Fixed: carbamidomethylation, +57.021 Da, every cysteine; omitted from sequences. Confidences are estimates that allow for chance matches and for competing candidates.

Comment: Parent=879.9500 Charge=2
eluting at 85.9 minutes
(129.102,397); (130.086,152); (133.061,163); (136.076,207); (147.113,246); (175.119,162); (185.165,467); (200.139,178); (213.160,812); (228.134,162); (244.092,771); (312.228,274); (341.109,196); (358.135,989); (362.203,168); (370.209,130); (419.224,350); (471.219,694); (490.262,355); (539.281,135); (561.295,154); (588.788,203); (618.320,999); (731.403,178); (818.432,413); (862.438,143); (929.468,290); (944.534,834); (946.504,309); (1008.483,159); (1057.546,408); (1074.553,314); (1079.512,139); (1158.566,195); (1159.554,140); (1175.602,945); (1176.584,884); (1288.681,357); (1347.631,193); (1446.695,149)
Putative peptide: N[Deamidated]QNLLTQQSIGAAGSQK (confidence 65%); else NQ[Deamidated]NLLTQQSIGAAGSQK (confidence 35%)
The site of the modification is ambiguous.
Neutral mass: 1757.885 Da
Fragment ions for the leading candidate: y1 = 147.113, y3 = 362.203, y4 = 419.224, y5 = 490.262, y6 = 561.295, y7 = 618.320, y8 = 731.403, y9 = 818.432, y11 = 1074.553, y12 = 1175.602, y13 = 1288.681, b2 = 244.092, b3 = 358.135, b4 = 471.219, y1-H2O = 129.102, y1-NH3 = 130.086, y10-NH3 = 929.468, y12-NH3 = 1158.566, b3-NH3 = 341.109, NL-CO internal = 200.139, NL internal = 228.134

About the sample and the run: Species sampled: Homo sapiens. Sample conditions: material: colon mucosa biopsy (sigmoid); clinical group: ulcerative colitis (non-inflamed tissue); method: nanoLC C18, Q Exactive Plus, positive DDA, label-free. Fragment ions were generated by HCD.